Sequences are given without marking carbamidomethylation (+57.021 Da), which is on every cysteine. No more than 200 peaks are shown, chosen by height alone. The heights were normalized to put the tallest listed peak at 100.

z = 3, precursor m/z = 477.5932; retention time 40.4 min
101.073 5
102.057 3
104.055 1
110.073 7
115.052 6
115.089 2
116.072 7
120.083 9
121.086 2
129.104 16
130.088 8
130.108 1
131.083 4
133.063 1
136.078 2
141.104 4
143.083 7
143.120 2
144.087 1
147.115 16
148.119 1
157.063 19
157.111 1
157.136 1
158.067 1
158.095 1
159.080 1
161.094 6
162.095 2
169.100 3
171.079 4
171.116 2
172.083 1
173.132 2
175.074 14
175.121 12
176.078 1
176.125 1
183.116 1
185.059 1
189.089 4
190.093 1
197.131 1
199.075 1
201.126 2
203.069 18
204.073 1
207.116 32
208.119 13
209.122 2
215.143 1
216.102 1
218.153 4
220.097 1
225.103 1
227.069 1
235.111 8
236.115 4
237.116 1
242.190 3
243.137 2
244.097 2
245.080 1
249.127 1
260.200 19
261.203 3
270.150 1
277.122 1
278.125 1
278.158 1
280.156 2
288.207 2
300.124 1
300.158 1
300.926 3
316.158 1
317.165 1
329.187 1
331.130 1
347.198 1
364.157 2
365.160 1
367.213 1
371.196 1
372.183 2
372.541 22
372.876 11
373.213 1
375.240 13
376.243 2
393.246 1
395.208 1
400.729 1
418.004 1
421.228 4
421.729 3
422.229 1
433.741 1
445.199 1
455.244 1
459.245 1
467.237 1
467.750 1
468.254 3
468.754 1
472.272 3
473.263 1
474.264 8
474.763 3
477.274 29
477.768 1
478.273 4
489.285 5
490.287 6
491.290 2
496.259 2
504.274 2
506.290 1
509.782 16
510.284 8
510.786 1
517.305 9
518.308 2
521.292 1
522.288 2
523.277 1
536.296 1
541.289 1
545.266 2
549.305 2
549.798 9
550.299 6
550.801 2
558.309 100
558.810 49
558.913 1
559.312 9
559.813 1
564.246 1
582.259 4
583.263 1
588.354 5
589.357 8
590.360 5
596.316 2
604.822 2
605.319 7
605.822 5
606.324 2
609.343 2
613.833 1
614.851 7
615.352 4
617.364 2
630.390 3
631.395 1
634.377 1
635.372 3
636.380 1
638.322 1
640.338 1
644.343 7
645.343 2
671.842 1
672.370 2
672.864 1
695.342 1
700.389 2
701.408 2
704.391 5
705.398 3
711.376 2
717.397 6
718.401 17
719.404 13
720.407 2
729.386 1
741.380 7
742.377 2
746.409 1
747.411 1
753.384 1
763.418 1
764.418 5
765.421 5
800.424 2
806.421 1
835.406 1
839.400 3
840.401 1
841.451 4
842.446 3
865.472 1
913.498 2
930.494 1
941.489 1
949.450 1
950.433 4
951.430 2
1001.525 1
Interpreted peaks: 175.121 y1 +R; 375.240 y3 +TV; 644.343 y6 +PGD; 400.729 y7^2+ +R; 474.264 y8^2+ +F; 509.782 y9^2+ +A; 558.309 y10^2+ +P; 372.541 y10^3+; 614.851 y11^2+ +I; 672.370 y12^2+ +D; 203.069 b2 +SD; 316.158 b3 +I; 941.489 b9; 157.111 y1-H2O; 158.095 y1-NH3; 930.494 y8-NH3; 1001.525 y9-NH3; 549.305 y10-H2O^2+; 549.798 y10-NH3^2+; 185.059 b2-H2O; 175.074 a2; 913.498 a9; 472.272 int PAFR; 120.083 F immonium; 121.086 F immonium isotope; 176.078 a2 isotope; 176.125 y1 isotope; 204.073 b2 isotope; 372.876 y10^3+ isotope; 373.213 y10^3+ 2nd isotope; 376.243 y3 isotope; 474.763 y8^2+ isotope; 510.284 y9^2+ isotope; 510.786 y9^2+ 2nd isotope; 550.299 y10-NH3^2+ isotope; 550.801 y10-NH3^2+ 2nd isotope; 558.810 y10^2+ isotope; 559.312 y10^2+ 2nd isotope; 559.813 y10^2+ 3rd isotope; 615.352 y11^2+ isotope; 645.343 y6 isotope
What it could be:
- SDIPAFRPGDTVR (prob. 99%)
PTMs: none; Molecular formula: C62H99N19O20; Calculated monoisotopic mass: 1429.7314 Da; Mass error: +18.4 ppm; Explained intensity: 40%; Bond coverage: 10 of 12; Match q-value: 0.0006; Residues whose order the peaks leave open: P8-G9, T11-V12

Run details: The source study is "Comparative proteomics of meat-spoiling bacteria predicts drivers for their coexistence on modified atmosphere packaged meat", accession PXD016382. Sample details: material: bacterial cells; medium: meat simulation medium; time: exponential growth phase. The digest was prepared with trypsin. Instrument: Q Exactive HF-X, HCD.